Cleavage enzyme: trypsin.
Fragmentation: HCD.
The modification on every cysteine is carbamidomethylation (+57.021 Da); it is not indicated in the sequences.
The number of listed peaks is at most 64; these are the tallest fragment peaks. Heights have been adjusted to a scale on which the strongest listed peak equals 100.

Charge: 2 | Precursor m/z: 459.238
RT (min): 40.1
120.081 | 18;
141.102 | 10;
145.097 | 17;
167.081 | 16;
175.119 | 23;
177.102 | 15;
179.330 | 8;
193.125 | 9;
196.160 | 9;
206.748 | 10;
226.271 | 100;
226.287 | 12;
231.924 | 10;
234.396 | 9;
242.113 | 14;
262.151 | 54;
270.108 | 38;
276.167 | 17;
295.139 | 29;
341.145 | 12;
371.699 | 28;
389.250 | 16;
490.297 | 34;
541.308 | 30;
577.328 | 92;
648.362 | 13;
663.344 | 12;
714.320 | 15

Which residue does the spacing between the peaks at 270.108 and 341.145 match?
Gap: 71.037 | Match: alanine (A) | Residue mass: 71.037

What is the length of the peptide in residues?
Length: 9 residues.

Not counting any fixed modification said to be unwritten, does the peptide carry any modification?
Yes. Modification entry: cyclisation to pyroglutamate on the N-terminus.

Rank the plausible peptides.
* [Gln->pyro-Glu]-QGTASTLTR (confidence 0.99)

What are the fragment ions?
y1+ at 175.119, a3+ at 242.113, b3+ at 270.108, y2+ at 276.167, b4+ at 341.145, y3+ at 389.250, y4+ at 490.297, y5+ at 577.328, y6+ at 648.362